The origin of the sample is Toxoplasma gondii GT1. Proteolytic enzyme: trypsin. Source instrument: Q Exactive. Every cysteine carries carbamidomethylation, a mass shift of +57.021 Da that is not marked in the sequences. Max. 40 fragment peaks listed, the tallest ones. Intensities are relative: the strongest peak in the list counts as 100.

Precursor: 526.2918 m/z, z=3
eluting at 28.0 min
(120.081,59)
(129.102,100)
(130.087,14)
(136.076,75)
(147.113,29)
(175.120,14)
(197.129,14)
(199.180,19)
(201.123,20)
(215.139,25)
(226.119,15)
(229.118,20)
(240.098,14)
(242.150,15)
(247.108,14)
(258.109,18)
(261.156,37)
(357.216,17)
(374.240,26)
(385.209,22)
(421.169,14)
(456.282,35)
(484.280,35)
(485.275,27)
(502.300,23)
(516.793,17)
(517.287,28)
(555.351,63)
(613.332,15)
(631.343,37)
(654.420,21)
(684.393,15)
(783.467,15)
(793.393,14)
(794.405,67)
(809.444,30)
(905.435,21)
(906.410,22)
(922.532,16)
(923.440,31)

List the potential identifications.
VKEVVVEYEQLNK 0.99

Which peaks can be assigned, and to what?
147.11 -> y1+; 261.16 -> y2+; 374.24 -> y3+; 502.30 -> y4+; 631.34 -> y5+; 794.41 -> y6+; 923.44 -> y7+; 357.22 -> b3+; 456.28 -> b4+; 555.35 -> b5+; 654.42 -> b6+; 783.47 -> b7+; 129.10 -> y1-H2O+; 130.09 -> y1-NH3+; 485.28 -> y4-NH3+; 613.33 -> y5-H2O+; 905.44 -> y7-H2O+; 201.12 -> internal EV-CO; 229.12 -> internal EV; 240.10 -> internal EQ-H2O; 242.15 -> internal QL; 258.11 -> internal EQ; 421.17 -> internal YEQ; 136.08 -> Y immonium